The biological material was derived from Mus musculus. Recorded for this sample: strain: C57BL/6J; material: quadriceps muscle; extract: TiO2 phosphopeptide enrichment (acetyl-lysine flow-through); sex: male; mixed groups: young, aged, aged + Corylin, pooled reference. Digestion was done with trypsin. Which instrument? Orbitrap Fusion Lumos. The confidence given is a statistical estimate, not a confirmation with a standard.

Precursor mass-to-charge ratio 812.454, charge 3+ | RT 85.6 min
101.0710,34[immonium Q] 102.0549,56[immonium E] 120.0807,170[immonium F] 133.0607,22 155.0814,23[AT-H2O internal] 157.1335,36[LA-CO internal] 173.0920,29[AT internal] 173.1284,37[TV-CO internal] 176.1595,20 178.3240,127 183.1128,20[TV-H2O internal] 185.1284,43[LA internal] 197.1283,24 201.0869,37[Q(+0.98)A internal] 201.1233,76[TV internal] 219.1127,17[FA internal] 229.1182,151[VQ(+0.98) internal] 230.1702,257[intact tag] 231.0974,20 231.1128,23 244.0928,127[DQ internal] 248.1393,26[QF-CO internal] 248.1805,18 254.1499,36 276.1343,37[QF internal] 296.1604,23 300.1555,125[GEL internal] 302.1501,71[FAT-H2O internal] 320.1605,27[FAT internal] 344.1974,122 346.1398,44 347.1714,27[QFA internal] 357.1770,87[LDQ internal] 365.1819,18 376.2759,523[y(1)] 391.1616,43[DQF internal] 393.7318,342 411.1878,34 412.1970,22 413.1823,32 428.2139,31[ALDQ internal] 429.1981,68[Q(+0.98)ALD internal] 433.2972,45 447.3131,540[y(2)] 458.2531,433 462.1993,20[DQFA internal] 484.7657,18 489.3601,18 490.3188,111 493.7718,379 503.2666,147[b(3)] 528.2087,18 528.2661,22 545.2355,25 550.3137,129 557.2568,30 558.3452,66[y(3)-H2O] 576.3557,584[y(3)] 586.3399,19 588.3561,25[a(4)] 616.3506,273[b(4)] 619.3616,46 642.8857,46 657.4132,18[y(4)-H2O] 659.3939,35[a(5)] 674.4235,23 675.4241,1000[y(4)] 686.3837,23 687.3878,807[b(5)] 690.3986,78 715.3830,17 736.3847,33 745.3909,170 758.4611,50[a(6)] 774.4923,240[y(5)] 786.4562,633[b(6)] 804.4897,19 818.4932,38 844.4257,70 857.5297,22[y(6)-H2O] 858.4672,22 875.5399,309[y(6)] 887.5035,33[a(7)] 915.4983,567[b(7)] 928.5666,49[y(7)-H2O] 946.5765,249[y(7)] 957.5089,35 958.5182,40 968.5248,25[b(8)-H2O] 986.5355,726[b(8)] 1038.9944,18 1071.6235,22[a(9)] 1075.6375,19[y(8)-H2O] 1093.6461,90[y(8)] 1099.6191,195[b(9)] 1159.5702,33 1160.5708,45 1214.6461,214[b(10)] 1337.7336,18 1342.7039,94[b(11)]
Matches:
1) (+229.16)-SGELAVQ(+0.98)ALDQFATVVEAK(+229.16), probability 99%
Modifications: a TMT 6/10/11-plex tag on the N-terminus, deamidation on Q7 and a TMT 6/10/11-plex tag on K19
Molecular formula: C103[13C]8H181N23[15N]2O35
Monoisotopic mass: 2434.3361 Da
Intensity explained: 76%
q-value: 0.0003
Source protein: Very long-chain specific acyl-CoA dehydrogenase, mitochondrial (Acadvl, P50544)
Residues: 533-551
Species: Mus musculus
Measured neutral mass: 2434.340 Da